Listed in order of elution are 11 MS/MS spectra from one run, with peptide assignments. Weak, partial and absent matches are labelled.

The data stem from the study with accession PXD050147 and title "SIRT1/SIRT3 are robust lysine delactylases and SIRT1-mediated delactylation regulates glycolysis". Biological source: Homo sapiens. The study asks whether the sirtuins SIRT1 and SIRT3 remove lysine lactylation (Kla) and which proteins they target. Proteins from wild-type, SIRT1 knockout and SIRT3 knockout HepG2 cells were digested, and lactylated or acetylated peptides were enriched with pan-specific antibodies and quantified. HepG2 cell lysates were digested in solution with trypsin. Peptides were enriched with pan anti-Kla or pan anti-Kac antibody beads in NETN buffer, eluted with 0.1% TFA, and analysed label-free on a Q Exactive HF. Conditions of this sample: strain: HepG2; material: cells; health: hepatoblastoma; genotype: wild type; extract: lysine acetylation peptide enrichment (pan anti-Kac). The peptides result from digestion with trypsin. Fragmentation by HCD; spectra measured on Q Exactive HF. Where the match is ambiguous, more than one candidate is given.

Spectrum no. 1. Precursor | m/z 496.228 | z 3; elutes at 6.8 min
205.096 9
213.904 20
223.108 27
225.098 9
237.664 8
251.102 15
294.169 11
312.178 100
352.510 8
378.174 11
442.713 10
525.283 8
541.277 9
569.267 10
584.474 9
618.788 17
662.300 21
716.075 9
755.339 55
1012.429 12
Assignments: y2 312.178, y7 755.339, y7++ 378.174, y11++ 618.788, y12++ 662.300, b2 251.102, y2-H2O 294.169, a2 223.108, int(SH) 225.098
ID: YSSK(+42.01)SHPSSGDHR (confidence 0.90)
Molecular formula: C61H91N21O23
Calculated mass: 1485.6597 Da

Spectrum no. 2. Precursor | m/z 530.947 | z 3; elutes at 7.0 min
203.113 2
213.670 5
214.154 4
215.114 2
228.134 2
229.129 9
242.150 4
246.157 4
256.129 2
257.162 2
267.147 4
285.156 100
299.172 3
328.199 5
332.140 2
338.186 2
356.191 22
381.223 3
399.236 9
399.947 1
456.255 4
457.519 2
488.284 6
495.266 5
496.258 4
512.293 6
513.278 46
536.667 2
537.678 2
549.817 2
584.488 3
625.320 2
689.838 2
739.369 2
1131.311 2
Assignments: no assignments
ID: unknown

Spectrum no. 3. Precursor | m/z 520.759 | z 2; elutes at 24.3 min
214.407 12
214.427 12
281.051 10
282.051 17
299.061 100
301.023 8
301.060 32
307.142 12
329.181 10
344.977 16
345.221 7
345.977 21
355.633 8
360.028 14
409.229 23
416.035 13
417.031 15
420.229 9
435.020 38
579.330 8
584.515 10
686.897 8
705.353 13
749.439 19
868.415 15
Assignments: y2 307.142, y3 420.229, y5 705.353, y6 868.415
ID: ATYDK(+42.01)LC(+57.02)K (confidence 0.90)
Molecular formula: C45H73N11O15S
Calculated mass: 1039.5008 Da

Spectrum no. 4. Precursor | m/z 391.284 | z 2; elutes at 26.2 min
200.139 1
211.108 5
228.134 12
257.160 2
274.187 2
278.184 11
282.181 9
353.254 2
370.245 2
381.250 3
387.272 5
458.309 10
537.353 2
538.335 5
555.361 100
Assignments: no assignments
ID: no reliable match

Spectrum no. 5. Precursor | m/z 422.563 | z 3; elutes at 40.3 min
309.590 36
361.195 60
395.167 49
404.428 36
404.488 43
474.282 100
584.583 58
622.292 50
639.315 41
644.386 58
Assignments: y2 361.195, y3 474.282, y4 644.386, b4 395.167, b6 622.292
ID: HGEAQVK(+42.01)IWR (confidence 0.90)
Molecular formula: C57H88N18O15
Calculated mass: 1264.6677 Da

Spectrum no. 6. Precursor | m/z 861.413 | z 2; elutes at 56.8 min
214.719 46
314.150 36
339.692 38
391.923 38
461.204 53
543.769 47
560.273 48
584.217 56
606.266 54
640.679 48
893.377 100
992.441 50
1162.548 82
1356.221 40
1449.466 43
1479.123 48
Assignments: y5 606.266, y8 893.377, y9 992.441, y10 1162.548, b4 461.204, b5 560.273, b3-H2O 314.150
ID: SPFEVK(+42.01)VGTEC(+57.02)GNQK (confidence 0.90)
Molecular formula: C73H116N20O26S
Calculated mass: 1720.8090 Da

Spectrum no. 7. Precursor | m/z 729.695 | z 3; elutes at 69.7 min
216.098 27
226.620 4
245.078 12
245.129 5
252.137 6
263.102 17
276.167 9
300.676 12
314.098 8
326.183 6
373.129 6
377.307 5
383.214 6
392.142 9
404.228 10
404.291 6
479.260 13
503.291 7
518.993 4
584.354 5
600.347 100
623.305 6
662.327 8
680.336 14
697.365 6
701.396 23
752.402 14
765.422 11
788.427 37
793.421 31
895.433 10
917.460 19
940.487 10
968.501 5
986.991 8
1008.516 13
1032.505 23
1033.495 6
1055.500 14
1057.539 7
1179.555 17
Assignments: y2 276.167, y3 404.228, y4 503.291, y5 600.347, y5++ 300.676, y6 701.396, y7 788.427, y8 917.460, y9 1032.505, y10 1179.555, b2 216.098, b10 895.433, b11 1008.516, int(DE) 245.078, int(FD) 263.102, int(PPGGK(+42.01)) 479.260
ID: TNPPGGK(+42.01)GSGIFDESTPVQTR (confidence 0.99)
Molecular formula: C93H147N27O34
Calculated mass: 2186.0604 Da

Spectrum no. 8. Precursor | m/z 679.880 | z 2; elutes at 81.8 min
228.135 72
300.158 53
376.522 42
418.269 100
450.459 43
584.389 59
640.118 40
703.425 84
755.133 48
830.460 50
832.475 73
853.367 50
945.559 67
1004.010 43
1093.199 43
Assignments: y3 418.269, y6 703.425, y7 832.475, y8 945.559, b3 300.158, int(LN) 228.135
ID: DALNIETAIK(+42.01)TK (confidence 0.85); alternatively DALNIETAIKTK(+42.01) (confidence 0.05)
Molecular formula: C59H103N15O21
Calculated mass: 1357.7453 Da

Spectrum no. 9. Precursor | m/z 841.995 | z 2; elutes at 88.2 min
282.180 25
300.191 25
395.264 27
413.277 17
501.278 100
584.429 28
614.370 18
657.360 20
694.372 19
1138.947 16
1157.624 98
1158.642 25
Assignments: y4 501.278, y5 614.370, y10 1157.624, b3 300.191, b4 413.277, b3-H2O 282.180, b4-H2O 395.264
ID: LVSLIGSK(+42.01)TQIPTQR (confidence 0.90)
Molecular formula: C74H131N21O23
Calculated mass: 1681.9727 Da

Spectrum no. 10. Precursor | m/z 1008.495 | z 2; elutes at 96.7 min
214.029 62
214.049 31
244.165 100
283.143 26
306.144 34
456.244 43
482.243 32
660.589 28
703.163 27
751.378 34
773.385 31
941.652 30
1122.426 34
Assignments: y2 244.165, y4 456.244, y7 773.385, b3 306.144
ID: AAYFGIYDTAK(+42.01)GM(+15.99)LPDPK (confidence 0.60)

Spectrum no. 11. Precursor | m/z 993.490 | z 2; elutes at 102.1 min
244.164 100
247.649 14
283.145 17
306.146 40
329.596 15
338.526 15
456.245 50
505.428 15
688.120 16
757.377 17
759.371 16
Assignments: y2 244.164, y4 456.245, y7 757.377, b3 306.146
ID: AAYFGVYDTAK(+42.01)GMLPDPK (confidence 0.60)